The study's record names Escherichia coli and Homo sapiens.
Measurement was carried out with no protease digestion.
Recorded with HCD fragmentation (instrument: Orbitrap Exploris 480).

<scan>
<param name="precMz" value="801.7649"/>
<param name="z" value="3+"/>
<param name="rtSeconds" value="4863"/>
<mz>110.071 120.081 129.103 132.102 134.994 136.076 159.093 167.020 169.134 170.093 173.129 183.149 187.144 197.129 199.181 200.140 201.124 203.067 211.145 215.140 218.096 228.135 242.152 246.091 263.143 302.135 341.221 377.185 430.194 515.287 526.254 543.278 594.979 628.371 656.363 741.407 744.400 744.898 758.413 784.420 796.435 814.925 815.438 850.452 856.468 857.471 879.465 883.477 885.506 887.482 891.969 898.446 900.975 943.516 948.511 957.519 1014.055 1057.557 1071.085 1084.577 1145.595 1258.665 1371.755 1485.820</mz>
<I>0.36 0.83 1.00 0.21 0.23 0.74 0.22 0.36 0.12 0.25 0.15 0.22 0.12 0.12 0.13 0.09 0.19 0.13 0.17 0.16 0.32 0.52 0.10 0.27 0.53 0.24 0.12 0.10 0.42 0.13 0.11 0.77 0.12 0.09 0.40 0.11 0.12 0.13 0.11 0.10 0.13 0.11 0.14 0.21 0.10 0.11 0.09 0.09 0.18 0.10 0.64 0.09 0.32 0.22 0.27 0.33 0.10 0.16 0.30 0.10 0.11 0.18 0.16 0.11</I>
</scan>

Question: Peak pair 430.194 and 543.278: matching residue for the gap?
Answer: Subtraction gives 113.084, which matches the residue mass of leucine or isoleucine (L/I) (113.084).

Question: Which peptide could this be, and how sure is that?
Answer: SDVQLIKTGDKVGASEATLLNML (confidence 99%)

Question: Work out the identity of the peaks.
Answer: 132.102 is y1, 203.067 is b2, 228.135 is int VGA, 263.143 is y2, 302.135 is b3, 341.221 is int VQL, 377.185 is y3, 430.194 is b4, 515.287 is a5, 526.254 is b5-NH3, 543.278 is b5, 628.371 is a6, 656.363 is b6, 741.407 is b15-H2O²⁺, 758.413 is y7-NH3, 814.925 is b16²⁺, 850.452 is b17²⁺, 885.506 is b8, 891.969 is b18-H2O²⁺, 900.975 is b18²⁺, 948.511 is b19-H2O²⁺, 957.519 is b19²⁺, 1014.055 is b20²⁺, 1057.557 is b10, 1071.085 is b21²⁺

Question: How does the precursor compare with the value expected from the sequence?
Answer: Theory gives m/z 801.7648; the error is then +0.1 ppm.

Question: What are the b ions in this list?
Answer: b2, b3, b4, b5, b6, b8, b10, b16, b17, b18, b19, b20 and b21.

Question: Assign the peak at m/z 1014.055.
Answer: m/z 1014.055 represents b20²⁺, namely the first 20 residues (SDVQLIKTGDKVGASEATLL), charge 2+.

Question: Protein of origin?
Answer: Putative ribosomal protein uL10-like (RPLP0P6, Q8NHW5, Homo sapiens), residues 156 to 178 (shared; other genes: 1).